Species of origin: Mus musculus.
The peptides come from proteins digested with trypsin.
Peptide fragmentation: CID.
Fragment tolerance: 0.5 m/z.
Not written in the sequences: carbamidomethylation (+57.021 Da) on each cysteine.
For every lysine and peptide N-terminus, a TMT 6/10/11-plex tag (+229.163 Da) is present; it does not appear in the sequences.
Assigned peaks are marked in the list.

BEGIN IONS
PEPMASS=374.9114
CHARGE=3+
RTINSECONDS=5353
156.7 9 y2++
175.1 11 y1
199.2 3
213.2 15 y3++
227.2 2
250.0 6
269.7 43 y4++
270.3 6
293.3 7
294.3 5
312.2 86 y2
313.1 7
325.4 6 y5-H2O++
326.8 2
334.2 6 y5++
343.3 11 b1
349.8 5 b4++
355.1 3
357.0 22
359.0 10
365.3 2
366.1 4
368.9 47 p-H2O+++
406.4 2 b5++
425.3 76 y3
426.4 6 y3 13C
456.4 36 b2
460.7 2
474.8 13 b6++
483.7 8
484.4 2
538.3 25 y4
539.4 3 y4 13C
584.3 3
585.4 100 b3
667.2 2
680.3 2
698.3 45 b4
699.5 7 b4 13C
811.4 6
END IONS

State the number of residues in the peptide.
Its length is 7 residues.

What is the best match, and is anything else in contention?
LLELLHR 0.99

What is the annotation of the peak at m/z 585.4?
m/z 585.4 represents b3, namely the first 3 residues (LLE), charge 1+.